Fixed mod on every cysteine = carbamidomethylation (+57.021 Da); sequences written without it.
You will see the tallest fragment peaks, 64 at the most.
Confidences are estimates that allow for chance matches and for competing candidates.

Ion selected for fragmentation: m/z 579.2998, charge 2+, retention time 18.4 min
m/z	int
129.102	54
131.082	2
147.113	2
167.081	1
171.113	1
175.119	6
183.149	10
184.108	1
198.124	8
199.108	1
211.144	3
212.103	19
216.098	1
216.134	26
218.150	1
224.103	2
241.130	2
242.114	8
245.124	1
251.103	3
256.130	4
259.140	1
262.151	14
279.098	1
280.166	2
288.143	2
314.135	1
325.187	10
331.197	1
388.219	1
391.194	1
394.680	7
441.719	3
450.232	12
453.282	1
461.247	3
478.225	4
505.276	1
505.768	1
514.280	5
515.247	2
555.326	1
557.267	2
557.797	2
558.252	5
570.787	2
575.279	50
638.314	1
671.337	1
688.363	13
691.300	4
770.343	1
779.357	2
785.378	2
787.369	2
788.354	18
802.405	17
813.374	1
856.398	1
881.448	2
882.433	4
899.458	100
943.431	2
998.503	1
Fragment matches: y1 175.119, internal-LP-CO 183.149, internal-PN-CO 184.108, internal-LP 211.144, internal-PN 212.103, b2-H2O 241.130, b2-NH3 242.114, y2-NH3 245.124, b2 259.140, y2 262.151, y5++ 288.143, internal-PSE 314.135, internal-PNL 325.187, y3 391.194, y8-NH3++ 441.719, y8++ 450.232, internal-KPNL 453.282, y4 478.225, y9-H2O++ 505.276, y9-NH3++ 505.768, y9++ 514.280, y5-H2O 557.267, y5-NH3 558.252, precursor-NH3++ 570.787, y5 575.279, internal-PNLPSE 638.314, y6-NH3 671.337, y6 688.363, y7-NH3 785.378, y7 802.405, y8-H2O 881.448, y8-NH3 882.433, y8 899.458
Candidates, best first:
1. (+43.01)-SKPNLPSESR (99%)
Mods: carbamylation on the N-terminus
Monoisotopic mass: 1156.5837 Da
Precursor mass error: +1.2 ppm
Protein: Serine/arginine-rich splicing factor 4 (SRSF4, Q08170)
Position in protein: 450-459
Organism: Homo sapiens
Measured neutral mass: 1156.585 Da

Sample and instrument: The sample material stems from Homo sapiens. Proteolysis was carried out with trypsin. Method used for fragmentation: HCD.